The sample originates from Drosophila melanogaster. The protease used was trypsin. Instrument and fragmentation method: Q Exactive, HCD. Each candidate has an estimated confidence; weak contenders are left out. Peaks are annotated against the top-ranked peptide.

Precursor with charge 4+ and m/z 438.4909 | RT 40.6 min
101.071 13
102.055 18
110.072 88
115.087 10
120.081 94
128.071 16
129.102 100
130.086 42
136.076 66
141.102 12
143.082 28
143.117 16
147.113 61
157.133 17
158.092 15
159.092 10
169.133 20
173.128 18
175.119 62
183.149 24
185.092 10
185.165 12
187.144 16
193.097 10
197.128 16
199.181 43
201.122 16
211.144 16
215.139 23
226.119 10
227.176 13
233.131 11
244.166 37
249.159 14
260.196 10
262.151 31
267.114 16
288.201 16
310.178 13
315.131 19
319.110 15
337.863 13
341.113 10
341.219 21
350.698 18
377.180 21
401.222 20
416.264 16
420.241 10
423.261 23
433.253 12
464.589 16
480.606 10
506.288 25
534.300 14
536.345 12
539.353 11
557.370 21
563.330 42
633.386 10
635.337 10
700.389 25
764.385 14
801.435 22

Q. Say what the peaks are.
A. 175.119 -> y1 +R; 288.201 -> y2 +L; 416.264 -> y3 +Q; 563.330 -> y4 +F; 700.389 -> y5 +H; 350.698 -> y5(2+); 801.435 -> y6 +T; 401.222 -> y6(2+); 506.288 -> y8(2+) +PL; 337.863 -> y8(3+); 464.589 -> y11(3+) +HDK; 158.092 -> y1-NH3; 197.128 -> b2-CH4SO; 433.253 -> b4-CH4SO; 233.131 -> a2; 101.071 -> imm(Q); 110.072 -> imm(H); 120.081 -> imm(F)

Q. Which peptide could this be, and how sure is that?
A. M(ox)LVHDKPLTHFQLR - 99%

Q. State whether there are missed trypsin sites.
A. None.

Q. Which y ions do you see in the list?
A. y1, y2, y3, y4, y5, y6, y8 and y11.